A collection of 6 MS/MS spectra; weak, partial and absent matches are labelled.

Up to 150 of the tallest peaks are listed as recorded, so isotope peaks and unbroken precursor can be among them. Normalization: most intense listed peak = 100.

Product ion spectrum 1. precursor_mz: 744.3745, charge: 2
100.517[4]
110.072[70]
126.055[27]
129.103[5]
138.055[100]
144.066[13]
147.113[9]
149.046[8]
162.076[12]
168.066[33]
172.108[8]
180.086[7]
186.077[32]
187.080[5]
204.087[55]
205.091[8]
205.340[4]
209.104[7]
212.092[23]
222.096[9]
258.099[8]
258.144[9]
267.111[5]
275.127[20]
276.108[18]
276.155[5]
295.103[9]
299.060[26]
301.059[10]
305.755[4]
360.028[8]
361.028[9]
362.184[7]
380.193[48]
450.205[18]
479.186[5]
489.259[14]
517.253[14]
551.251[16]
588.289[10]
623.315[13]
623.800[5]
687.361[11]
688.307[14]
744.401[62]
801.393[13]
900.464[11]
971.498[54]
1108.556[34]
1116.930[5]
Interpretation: IEHHAVLHTC[+71.0371]EK (prob. 90%)
Protein: Putative cysteine desulfurase IscS 1 (iscS1, O34599)
Protein positions: 98-109
Species: Bacillus subtilis
Precursor neutral mass: 1486.734 Da
Matched peaks:
imm. H: 110.072
y1-H2O+: 129.103
y1+: 147.113
internal-HA: 209.104
y2-H2O+: 258.144
internal-EH: 267.111
internal-HH: 275.127
y2+: 276.155
b3-H2O+: 362.184
b3+: 380.193
y3+: 450.205
a4+: 489.259
b4+: 517.253
y4+: 551.251
b5+: 588.289
y10++: 623.315
b6+: 687.361
y5+: 688.307
y6+: 801.393
y7+: 900.464
y8+: 971.498
y9+: 1108.556

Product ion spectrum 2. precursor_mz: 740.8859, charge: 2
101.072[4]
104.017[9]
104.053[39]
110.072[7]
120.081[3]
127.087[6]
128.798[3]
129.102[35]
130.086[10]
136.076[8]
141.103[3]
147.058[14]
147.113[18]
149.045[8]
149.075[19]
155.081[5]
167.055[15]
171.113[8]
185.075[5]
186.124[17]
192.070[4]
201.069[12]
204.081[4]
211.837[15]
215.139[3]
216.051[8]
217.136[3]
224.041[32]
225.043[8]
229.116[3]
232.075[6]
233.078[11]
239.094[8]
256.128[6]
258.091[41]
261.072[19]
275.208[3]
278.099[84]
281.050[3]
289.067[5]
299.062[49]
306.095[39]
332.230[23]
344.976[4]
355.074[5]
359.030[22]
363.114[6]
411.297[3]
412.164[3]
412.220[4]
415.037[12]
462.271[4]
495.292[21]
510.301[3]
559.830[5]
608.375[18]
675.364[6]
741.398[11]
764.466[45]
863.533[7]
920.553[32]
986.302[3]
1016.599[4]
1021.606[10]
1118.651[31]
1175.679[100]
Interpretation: MC[+71.0371]GPTGVGVLYGKK (prob. 90%)
Protein: Cysteine desulfurase SufS (sufS, O32164)
Protein positions: 225-238
Species: Bacillus subtilis
Precursor neutral mass: 1479.757 Da
Matched peaks:
imm. M: 104.053
internal-GP-CO: 127.087
y1-H2O+: 129.102
y1-NH3+: 130.086
imm. Y: 136.076
y1+: 147.113
internal-GP: 155.081
internal-GK: 186.124
internal-C[+71.0371]G-CO: 204.081
internal-C[+71.0371]G: 232.075
internal-GPT: 256.128
y2+: 275.208
a2+: 278.099
b2+: 306.095
y3+: 332.230
b3+: 363.114
internal-PTGVG: 412.220
internal-LYGK: 462.271
y4+: 495.292
y11++: 559.830
y5+: 608.375
y13++: 675.364
y7+: 764.466
y8+: 863.533
y9+: 920.553
y10+: 1021.606
y11+: 1118.651
y12+: 1175.679

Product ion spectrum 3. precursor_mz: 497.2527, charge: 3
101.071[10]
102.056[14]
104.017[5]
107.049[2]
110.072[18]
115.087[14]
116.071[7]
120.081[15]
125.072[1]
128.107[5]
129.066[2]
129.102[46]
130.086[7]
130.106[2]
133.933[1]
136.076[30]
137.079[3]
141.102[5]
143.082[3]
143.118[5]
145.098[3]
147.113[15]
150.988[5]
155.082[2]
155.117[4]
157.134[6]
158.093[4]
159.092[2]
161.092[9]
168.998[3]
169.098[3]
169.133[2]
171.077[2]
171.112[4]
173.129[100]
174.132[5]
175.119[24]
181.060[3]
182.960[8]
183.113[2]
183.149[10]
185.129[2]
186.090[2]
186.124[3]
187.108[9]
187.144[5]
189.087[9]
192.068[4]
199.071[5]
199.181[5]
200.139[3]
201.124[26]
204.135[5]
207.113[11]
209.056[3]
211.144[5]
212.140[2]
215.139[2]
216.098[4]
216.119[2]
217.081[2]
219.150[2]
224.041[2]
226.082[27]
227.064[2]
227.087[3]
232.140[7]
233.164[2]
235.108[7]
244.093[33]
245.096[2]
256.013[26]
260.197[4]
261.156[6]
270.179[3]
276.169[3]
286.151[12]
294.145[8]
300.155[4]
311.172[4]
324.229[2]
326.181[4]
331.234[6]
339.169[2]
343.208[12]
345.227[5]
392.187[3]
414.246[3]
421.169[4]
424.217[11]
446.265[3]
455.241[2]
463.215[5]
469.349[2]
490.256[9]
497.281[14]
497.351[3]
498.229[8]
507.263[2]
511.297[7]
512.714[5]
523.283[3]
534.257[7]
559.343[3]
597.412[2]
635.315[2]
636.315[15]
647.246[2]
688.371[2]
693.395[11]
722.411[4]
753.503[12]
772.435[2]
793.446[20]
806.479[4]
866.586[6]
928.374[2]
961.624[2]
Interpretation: unknown
Precursor neutral mass: 1488.736 Da

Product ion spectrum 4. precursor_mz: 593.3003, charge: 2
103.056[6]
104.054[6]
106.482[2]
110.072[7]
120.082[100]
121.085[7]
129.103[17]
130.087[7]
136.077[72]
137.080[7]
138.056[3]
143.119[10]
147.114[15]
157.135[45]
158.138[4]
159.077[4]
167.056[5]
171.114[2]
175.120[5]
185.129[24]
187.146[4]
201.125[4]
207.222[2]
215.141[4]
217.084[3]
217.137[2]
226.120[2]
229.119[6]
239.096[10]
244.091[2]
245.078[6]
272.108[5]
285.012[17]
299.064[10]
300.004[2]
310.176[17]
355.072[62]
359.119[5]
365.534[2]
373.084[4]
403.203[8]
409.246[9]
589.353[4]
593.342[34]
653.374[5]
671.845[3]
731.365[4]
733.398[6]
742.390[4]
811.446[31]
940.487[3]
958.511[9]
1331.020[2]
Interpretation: none found
Precursor neutral mass: 1184.586 Da

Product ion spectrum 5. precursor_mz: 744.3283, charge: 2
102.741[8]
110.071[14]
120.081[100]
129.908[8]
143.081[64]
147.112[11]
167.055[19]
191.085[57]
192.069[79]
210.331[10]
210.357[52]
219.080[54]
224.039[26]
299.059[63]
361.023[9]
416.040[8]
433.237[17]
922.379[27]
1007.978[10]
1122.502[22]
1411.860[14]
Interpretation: SMFSLDDMQSQAK (prob. 90%)
Intensity explained: 43%
Bonds covered: 5 of 12
Protein: Uncharacterized membrane protein YrhP (yrhP, O05406)
Protein positions: 93-105
Species: Bacillus subtilis
Precursor neutral mass: 1486.642 Da
Residues whose order the peaks leave open: S1-M2, S4-L5, D6-Q9, S10-A12
Matched peaks:
imm. F: 120.081
y1+: 147.112
a2+: 191.085
b2+: 219.080
y4+: 433.237
y8+: 922.379
y10+: 1122.502

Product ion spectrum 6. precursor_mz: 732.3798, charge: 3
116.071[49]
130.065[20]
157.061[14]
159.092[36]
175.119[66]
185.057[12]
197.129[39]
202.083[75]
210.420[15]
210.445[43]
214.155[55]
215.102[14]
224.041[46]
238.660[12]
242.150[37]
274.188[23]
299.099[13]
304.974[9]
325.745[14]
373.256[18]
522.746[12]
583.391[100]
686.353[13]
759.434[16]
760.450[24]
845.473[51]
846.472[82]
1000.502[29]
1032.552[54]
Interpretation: unassigned
Precursor neutral mass: 2194.118 Da

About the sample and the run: The sample was prepared from Bacillus subtilis subsp. subtilis str. 168. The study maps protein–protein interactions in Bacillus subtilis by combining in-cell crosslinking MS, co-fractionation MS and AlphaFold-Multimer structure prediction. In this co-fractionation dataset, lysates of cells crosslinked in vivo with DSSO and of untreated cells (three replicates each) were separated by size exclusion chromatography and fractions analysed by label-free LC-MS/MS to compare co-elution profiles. B. subtilis 168 cells crosslinked in cell with DSSO or untreated, lysed, native size-exclusion co-fractionation, trypsin digestion, C18 cleanup; label-free LC-MS/MS on Q Exactive HF with Ultimate 3000, 90 min gradient; MaxQuant peak lists. Cleaved with trypsin.